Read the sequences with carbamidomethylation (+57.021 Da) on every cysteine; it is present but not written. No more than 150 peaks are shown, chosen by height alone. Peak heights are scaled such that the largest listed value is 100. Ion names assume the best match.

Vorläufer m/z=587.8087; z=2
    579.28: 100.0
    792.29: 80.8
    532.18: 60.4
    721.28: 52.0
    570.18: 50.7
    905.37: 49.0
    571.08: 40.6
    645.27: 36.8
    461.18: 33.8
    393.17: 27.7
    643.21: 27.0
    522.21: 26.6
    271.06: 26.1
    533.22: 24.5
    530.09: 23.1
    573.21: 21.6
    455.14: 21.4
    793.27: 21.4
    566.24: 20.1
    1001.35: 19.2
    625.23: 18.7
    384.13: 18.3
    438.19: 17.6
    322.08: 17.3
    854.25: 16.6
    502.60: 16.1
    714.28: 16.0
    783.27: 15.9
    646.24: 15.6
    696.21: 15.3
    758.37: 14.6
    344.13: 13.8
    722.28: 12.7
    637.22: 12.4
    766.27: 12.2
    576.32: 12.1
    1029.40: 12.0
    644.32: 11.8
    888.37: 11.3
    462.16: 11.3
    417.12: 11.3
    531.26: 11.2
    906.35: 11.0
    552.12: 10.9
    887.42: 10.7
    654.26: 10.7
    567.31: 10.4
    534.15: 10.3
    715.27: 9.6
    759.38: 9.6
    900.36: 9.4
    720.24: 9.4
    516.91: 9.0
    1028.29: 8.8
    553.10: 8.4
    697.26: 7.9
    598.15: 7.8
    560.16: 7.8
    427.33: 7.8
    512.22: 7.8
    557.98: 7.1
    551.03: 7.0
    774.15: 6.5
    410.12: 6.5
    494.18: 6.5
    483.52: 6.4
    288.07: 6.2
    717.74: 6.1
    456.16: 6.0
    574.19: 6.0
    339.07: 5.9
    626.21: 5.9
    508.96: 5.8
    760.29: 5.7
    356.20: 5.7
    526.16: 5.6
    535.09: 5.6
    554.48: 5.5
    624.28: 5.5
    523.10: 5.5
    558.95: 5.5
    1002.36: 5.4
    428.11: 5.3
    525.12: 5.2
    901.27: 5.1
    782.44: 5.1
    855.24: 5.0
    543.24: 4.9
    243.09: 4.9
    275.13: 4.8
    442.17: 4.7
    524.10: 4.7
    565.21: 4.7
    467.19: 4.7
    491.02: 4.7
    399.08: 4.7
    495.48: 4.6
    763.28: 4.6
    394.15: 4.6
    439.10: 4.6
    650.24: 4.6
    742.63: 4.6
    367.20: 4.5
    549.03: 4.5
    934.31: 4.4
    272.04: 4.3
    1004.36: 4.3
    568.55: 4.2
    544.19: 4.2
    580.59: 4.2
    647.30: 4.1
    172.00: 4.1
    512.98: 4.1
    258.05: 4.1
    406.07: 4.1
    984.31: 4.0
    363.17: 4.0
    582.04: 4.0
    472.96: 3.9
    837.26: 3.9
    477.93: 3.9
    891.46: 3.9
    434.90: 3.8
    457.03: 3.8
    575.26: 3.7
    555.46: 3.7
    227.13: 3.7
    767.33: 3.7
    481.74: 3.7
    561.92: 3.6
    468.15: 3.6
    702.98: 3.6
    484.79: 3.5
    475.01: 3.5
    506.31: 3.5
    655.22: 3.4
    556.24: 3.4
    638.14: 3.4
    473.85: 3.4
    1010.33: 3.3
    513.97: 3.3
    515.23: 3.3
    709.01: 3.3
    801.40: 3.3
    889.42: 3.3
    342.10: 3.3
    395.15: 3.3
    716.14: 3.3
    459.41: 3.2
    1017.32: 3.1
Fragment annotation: 275.13 [y2], 461.18 [y3], 532.18 [y4], 645.27 [y5], 758.37 [y6], 887.42 [y7], 288.07 [b3], 417.12 [b4], 530.09 [b5], 643.21 [b6], 714.28 [b7], 900.36 [b8], 1028.29 [b9], 258.05 [y2-17], 399.08 [b4-18], 512.22 [b5-18], 625.23 [b6-18], 696.21 [b7-18], 462.16 [y3 isotope], 533.22 [y4 isotope], 626.21 [b6-18 isotope], 644.32 [b6 isotope], 646.24 [y5 isotope], 697.26 [b7-18 isotope], 715.27 [b7 isotope], 901.27 [b8 isotope]
Best match: TGEELLAWQK
Est. probability: 99%
Chemical formula: C53H83N13O17; Calculated monoisotopic mass: 1173.6030 Da; Precursor error: -0.1 ppm; Cleavages seen: 7 of 9; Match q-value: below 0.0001; Protein: Replicative helicase loader DnaC (dnaC, P0AEF2); Stretches of unproven order: T1-E3

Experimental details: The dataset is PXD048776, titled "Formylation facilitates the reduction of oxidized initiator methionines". Sampled organism(s): Escherichia coli. Conditions of this sample: method: C18 nanoLC, Orbitrap Fusion Lumos, positive mode, DDA CID. The digest was prepared with trypsin. Acquired with CID fragmentation. Expect fragment mass errors of up to 0.5 m/z.